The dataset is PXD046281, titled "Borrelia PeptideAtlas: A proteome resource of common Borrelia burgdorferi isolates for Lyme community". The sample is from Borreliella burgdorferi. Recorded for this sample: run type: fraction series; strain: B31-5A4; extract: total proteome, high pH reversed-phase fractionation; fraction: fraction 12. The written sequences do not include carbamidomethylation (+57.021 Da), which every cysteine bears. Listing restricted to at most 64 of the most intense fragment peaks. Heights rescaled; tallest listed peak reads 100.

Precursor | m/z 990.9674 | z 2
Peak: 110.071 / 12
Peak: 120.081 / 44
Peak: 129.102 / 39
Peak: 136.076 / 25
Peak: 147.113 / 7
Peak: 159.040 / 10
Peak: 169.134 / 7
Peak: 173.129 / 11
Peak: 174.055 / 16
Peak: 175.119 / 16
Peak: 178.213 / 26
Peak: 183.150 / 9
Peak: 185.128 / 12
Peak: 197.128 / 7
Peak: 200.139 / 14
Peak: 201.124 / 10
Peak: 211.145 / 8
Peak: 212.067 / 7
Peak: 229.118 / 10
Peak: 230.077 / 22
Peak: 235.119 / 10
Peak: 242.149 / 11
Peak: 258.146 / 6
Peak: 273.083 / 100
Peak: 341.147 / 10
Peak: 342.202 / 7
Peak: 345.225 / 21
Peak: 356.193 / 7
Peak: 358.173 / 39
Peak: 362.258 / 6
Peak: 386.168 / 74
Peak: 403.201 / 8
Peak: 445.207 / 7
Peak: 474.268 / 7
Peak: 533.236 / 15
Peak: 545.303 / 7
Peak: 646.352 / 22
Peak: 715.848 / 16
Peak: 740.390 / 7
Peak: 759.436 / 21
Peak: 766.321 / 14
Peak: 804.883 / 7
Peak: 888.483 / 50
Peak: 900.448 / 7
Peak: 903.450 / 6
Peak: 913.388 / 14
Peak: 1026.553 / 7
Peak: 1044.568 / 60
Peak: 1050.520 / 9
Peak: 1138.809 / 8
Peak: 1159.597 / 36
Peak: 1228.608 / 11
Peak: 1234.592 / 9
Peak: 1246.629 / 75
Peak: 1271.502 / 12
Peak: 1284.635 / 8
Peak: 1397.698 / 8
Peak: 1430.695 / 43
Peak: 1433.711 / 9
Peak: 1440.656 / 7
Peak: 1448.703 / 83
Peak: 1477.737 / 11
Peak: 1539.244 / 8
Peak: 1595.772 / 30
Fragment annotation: 175.12 y_1 | 345.23 y_3 | 474.27 y_4 | 545.30 y_5 | 646.35 y_6 | 759.44 y_7 | 888.48 y_8 | 1044.57 y_10 | 1159.60 y_11 | 1246.63 y_12 | 1448.70 y_13 | 1595.77 y_14 | 1026.55 y_10-H2O | 1228.61 y_12-H2O | 1430.70 y_13-H2O | 715.85 y_13-H2O^2+ | 201.12 N(+0.98)L-CO internal | 229.12 N(+0.98)L internal | 342.20 VEI internal | 120.08 Imm-F
Call: (+42.01)-DN(+0.98)LFW(+15.99)SDGVEITAEGIR [99%]
Modified residues: acetylation on the N-terminus, deamidation on N2 and oxidation on W5
Matched intensity: 46%
Precursor neutral mass: 1979.920 Da
Stretches of unproven order: D1-L3, G8-V9, G15-I16